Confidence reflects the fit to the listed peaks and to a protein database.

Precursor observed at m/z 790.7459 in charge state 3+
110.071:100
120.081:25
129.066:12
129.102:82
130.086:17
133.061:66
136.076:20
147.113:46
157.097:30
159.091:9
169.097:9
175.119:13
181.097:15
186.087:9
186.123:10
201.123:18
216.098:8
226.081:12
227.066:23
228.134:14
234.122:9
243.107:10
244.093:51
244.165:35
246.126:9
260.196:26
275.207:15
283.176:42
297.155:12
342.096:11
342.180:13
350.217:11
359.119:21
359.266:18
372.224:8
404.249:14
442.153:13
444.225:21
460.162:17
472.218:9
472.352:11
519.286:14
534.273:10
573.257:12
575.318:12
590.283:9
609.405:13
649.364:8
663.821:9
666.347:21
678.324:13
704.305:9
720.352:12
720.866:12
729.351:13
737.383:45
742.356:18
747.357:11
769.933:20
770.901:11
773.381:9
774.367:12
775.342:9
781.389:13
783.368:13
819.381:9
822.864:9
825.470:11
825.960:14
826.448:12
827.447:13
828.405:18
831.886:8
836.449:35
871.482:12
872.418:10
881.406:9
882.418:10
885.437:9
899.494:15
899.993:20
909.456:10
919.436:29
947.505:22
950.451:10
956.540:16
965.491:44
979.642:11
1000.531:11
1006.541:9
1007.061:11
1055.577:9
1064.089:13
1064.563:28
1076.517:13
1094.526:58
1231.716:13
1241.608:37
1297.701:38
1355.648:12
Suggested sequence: DQDTLMQHGIHDGLTVHLVIK
Probability correct: 0.99
PTMs: none; Elemental formula: C103H168N30O32S; Calculated monoisotopic mass: 2369.2162 Da; Precursor error: -0.1 ppm; Bonds covered: 14 of 20; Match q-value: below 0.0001; Protein: Ubiquilin-2 (Ubqln2, Q9QZM0); Position in protein: 83-103; Protein's organism: Mus musculus; Neutral mass: 2369.216 Da; Order not shown by the fragments: D1-Q2, H8-I10, H11-D12, G13-T15
Labelled peaks: 110.071 = imm. H, 129.102 = y1-H2O, 130.086 = y1-NH3, 147.113 = y1, 216.098 = a2, 226.081 = b2-H2O, 227.066 = b2-NH3, 244.093 = b2, 260.196 = y2, 342.096 = b3-NH3, 350.217 = internal-VHL, 359.119 = b3, 359.266 = y3, 442.153 = b4-H2O, 460.162 = b4, 472.352 = y4, 573.257 = b5, 609.405 = y5, 704.305 = b6, 769.933 = y14 2+, 822.864 = b15-H2O 2+, 825.470 = y15-NH3 2+, 831.886 = b15 2+, 872.418 = b16-H2O 2+, 881.406 = b16 2+, 899.494 = y16 2+, 899.993 = y16 2+ M+1, 947.505 = y17-NH3 2+, 979.642 = y9, 1006.541 = y18 2+, 1055.577 = y19-NH3 2+, 1064.089 = y19 2+, 1231.716 = y11
Probably mixed in: M(ox)PSFGVSAPGKPSLEASLEVGAPK, charge 3, m/z 791.41; its peaks: 244.165 = y2, 372.224 = y4, 871.482 = y9, 1000.531 = y10, 1297.701 = y13

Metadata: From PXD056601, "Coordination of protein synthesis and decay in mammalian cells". In terms of species, the sample is from Mus musculus. Protein cleavage by trypsin. Run on Orbitrap Exploris 480, fragmented with HCD.